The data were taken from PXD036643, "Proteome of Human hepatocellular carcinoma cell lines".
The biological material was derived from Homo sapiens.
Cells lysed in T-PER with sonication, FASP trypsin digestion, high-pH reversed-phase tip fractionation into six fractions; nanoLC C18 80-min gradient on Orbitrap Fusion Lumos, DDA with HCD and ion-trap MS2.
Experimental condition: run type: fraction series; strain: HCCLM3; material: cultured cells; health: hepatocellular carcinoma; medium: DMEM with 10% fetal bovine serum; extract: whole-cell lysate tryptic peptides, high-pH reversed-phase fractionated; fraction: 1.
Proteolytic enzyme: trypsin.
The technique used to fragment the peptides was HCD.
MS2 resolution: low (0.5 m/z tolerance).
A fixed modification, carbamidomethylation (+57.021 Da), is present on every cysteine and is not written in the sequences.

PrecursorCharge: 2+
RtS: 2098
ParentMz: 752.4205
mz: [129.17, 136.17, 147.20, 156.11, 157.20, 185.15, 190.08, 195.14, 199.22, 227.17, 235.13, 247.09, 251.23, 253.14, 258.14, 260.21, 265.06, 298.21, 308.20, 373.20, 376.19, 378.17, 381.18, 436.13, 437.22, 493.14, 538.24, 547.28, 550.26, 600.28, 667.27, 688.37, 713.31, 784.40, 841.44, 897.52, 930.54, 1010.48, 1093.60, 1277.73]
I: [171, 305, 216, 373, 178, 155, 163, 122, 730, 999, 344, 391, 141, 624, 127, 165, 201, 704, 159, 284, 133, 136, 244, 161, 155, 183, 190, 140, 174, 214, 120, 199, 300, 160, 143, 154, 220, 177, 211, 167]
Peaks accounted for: y(1) +H = 156.11, y(2) +P = 253.14, y(3) +K = 381.18, y(8) = 930.54, y(9) +Y = 1093.60, y(9)^2+ = 547.28, y(11) +AL = 1277.73, b(2) +LL = 227.17, b(3) +A = 298.21, b(9) = 1010.48, y(2)-H2O = 235.13, a(2) = 199.22, y(6) or b(6) = 688.37, immonium Y = 136.17
Peptide call: LLALYNQGHIKPH
Confidence: confident, 99%
Could also be: none close
PTMs: none | Elemental formula: C70H110N20O17 | Monoisotopic mass: 1502.8358 Da | Error: -6.2 ppm | Share of listed intensity explained: 54% | Cleavages seen: 8 of 12 | From protein: Synaptic vesicle membrane protein VAT-1 homolog (VAT1, Q99536) | Location: 345-357 | Taxon: Homo sapiens | Peptide ends: one end was not made by the enzyme